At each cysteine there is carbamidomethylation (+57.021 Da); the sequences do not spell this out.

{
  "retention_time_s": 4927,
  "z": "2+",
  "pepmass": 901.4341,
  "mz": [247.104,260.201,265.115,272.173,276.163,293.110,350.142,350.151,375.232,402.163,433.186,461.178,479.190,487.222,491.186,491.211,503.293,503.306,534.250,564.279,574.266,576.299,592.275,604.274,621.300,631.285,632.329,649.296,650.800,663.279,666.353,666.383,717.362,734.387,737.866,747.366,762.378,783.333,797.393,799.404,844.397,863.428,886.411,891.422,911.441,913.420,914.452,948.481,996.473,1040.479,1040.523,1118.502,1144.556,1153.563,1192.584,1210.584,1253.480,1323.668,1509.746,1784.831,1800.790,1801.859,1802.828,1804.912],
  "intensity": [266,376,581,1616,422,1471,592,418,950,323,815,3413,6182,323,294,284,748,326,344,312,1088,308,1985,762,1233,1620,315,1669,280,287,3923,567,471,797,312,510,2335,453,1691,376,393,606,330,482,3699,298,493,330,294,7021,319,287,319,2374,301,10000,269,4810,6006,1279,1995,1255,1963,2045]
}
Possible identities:
1. EYWLGLENMYQVTR (0.99)
PTMs: none
Formula: C82H120N20O24S
Backbone bonds with an ion: 11 of 13
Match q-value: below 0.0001
Observed mass: 1800.854 Da
Fragment matches:
276.163 → y2
375.232 → y3
503.293 → y4
666.353 → y5
797.393 → y6
911.441 → y7
1040.479 → y8
1153.563 → y9
1210.584 → y10
1323.668 → y11
1509.746 → y12
293.110 → b2
479.190 → b3
592.275 → b4
649.296 → b5
762.378 → b6
891.422 → b7
1192.584 → y10-18
461.178 → b3-18
574.266 → b4-18
631.285 → b5-18
1118.502 → b9-18
265.115 → a2
564.279 → a4
621.300 → a5
734.387 → a6
863.428 → a7
1801.859 → prec
350.151 → internal-YW

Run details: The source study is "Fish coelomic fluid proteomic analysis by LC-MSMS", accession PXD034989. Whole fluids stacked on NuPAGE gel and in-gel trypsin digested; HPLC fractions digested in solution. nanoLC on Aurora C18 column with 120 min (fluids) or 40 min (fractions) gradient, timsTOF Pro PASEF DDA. Digested with trypsin. The instrument in this experiment was timsTOF Pro.